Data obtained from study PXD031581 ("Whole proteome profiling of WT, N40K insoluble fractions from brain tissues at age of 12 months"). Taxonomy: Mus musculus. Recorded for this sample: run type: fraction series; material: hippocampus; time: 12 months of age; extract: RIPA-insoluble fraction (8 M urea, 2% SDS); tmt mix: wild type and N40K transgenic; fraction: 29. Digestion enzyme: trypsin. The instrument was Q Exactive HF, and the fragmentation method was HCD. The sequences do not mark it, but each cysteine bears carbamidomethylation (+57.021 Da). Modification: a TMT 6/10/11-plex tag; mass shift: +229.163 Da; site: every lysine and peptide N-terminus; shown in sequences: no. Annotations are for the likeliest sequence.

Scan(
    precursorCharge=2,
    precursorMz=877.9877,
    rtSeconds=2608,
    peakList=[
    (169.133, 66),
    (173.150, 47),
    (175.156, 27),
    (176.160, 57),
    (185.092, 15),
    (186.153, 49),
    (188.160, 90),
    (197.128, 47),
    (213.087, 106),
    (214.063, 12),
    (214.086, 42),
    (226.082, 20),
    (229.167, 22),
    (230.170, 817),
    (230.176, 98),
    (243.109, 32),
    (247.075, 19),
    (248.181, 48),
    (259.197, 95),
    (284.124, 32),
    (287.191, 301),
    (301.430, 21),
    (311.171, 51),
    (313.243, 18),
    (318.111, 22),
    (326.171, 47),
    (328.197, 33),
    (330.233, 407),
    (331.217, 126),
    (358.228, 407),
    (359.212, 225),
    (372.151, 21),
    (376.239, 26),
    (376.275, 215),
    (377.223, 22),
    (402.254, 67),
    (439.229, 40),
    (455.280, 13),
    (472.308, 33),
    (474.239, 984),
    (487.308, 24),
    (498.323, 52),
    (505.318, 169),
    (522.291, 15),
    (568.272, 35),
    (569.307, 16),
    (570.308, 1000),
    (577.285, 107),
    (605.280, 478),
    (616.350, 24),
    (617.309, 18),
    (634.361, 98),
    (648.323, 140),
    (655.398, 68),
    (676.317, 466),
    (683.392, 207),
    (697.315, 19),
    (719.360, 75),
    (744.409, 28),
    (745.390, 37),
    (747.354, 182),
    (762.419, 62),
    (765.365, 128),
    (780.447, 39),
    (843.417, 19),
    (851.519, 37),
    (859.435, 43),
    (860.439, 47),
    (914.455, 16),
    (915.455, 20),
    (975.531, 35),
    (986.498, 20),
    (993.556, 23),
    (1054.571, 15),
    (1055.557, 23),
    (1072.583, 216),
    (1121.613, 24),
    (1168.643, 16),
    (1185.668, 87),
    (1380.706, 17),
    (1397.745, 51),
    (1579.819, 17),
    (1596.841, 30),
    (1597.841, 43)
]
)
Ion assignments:
- b4, 570.308
- whole tag, 230.170
- b2, 358.228
- a2, 330.233
- b1, 287.191
- y7, 1072.583
- y1, 376.275
- b5, 683.392
- y2, 505.318
- internal PD, 213.087
- y3, 634.361
- a1, 259.197
- y8, 1185.668
- a5, 655.398
- internal PV-CO, 169.133
- y4, 762.419
- y10, 1397.745
- internal PVN, 311.171
- internal PDL, 326.171
- internal PV, 197.128
- y5-NH3 13C, 860.439
- y5-NH3, 859.435
- internal PVNQ, 439.229
- b6, 780.447
- y4-NH3, 745.390
- y6, 975.531
- internal PVNQE, 568.272
- internal APD, 284.124
- internal NQ, 243.109
- y4-H2O, 744.409
- y2-H2O, 487.308
- y3-H2O, 616.350
- b9, 1121.613
- b8, 993.556
- y7-NH3, 1055.557
- internal NQE, 372.151
- internal PVNQEE, 697.315
- y8-NH3, 1168.643
- internal PD-CO, 185.092
- y7-H2O, 1054.571
- internal PDLPV, 522.291
- b3, 455.280
Plausible peptides:
  GAPDLPVNQEEK, 0.99
Modified residues: only the fixed ones
Mass error: -0.4 ppm
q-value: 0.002
Observed mass: 1753.961 Da
Residues whose order the peaks leave open: V7-N8